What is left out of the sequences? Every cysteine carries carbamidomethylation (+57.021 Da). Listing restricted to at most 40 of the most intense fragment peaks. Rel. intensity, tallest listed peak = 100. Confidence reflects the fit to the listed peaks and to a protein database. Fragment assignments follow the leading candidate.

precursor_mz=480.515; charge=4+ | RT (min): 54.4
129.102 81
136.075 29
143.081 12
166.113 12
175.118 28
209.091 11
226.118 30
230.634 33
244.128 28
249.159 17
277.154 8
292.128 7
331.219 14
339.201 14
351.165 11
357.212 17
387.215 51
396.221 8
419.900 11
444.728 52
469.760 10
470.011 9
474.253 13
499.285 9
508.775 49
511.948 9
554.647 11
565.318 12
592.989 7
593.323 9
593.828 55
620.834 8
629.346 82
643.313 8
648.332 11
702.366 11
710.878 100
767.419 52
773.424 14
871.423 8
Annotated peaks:
- y1, 175.118
- y2, 331.219
- y2++, 166.113
- y3++, 230.634
- y6, 773.424
- y6++, 387.215
- y7++, 444.728
- y8++, 508.775
- y9++, 565.318
- y10++, 593.828
- y10+++, 396.221
- y11++, 629.346
- y11+++, 419.900
- y12++, 710.878
- y12+++, 474.253
- y13++, 767.419
- y13+++, 511.948
- y14+++, 554.647
- y15+++, 592.989
- b1, 143.081
- b4, 499.285
- y5-NH3, 643.313
- y7-NH3, 871.423
- y11-NH3++, 620.834
- y12-NH3++, 702.366
- int. DK, 244.128
- int. LY-CO, 249.159
- int. LY, 277.154
- int. YAG, 292.128
- int. DKL, 357.212
- immonium Y, 136.075
- y15+++ iso1, 593.323
Possible sequences:
1. (+43.01)-VDKLYAGLKDLAEERR (99%)
PTMs: carbamylation on the N-terminus | Molecular formula: C83H139N25O27 | Monoisotopic mass: 1918.0272 Da | Cleavages seen: 13 of 15 | From protein: Spectrin beta chain, non-erythrocytic 1 (SPTBN1, Q01082) | Species: Homo sapiens | Neutral mass: 1918.031 Da | Stretches of unproven order: L11-E13

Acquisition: The material is from Homo sapiens. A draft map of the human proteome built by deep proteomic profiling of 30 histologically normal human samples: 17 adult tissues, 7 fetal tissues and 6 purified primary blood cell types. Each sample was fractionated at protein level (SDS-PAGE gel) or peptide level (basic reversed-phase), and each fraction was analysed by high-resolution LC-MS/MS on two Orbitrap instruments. Sample conditions: clinical group: histologically normal; time: fetal; material: testis; extract: basic reversed-phase peptide fractionation; method: basic reversed-phase fractionation, LTQ Orbitrap Elite; fraction: 24. Digestion enzyme: trypsin. MS2 fragmentation method: HCD.